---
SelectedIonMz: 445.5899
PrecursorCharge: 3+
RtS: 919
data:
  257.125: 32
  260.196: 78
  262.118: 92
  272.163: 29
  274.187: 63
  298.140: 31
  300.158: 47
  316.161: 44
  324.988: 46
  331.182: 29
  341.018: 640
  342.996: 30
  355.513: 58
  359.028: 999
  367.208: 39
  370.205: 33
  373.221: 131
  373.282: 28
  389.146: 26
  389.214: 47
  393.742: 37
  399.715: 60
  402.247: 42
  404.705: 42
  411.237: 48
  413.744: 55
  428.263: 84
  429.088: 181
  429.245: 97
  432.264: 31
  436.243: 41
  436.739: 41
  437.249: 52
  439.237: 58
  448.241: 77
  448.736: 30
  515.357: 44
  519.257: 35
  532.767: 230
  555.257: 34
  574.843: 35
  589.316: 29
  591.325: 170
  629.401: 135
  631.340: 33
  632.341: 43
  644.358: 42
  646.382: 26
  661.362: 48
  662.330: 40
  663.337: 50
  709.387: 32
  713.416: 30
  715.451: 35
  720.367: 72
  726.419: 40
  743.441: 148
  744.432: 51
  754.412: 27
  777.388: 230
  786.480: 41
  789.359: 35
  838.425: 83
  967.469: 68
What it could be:
  GAVVLPHGTGATVR (confidence 90%)
PTMs: none | Molecular formula: C58H99N19O17 | Calculated monoisotopic mass: 1333.7466 Da | Matched intensity: 10% | Backbone bonds with an ion: 4 of 13 | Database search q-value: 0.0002 | Order taken from the database: G1-L5, G8-T12, V13-R14
Ions assigned:
y(2) 274.187
y(7)++ 331.182
y(8)++ 399.715
y(4)-H2O 428.263
y(4)-NH3 429.245
b(10)-H2O++ 436.243
y(9)-H2O++ 439.237
y(9)++ 448.241
y(7) 661.362

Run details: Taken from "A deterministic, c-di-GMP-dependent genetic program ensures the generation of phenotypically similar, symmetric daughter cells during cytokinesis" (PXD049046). Organism: Myxococcus xanthus. The sample: material: cells; treatment: biotin 100 µM and cephalexin 35 µg/ml; time: 4 h; medium: 1% CTT liquid medium; extract: streptavidin enrichment of biotinylated proteins, on-bead tryptic digest. The proteins had been digested by trypsin. Instrument used: Orbitrap Exploris 480. Fragmentation used: HCD.